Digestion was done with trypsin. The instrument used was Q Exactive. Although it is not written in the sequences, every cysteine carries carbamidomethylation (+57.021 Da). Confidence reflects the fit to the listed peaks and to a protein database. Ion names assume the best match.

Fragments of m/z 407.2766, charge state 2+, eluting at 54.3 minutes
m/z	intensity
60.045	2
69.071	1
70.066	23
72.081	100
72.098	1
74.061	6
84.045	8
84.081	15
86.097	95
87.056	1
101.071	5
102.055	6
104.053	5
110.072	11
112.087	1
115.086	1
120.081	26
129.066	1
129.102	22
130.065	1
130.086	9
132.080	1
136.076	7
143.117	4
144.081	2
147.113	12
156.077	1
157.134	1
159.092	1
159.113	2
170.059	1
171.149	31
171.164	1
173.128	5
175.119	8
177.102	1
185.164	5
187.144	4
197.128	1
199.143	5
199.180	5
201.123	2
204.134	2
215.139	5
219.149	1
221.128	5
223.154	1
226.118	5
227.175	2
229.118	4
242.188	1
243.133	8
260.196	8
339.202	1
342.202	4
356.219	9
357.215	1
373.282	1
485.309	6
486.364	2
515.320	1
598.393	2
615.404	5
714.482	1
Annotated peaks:
* 72.081 = imm V
* 84.081 = imm K-NH3
* 86.097 = imm L/I
* 129.102 = y1-H2O
* 130.086 = y1-NH3
* 147.113 = y1
* 185.164 = a2
* 199.180 = int. IL-CO
* 201.123 = int. LD-CO
* 227.175 = int. IL
* 229.118 = int. LD
* 242.188 = y2-H2O
* 260.196 = y2
* 342.202 = int. LDI
* 373.282 = y3
* 486.364 = y4
* 714.482 = y6
Interpretation: VLDILIK - low; or VLDIILK - low
I/L variants: identical fragment masses.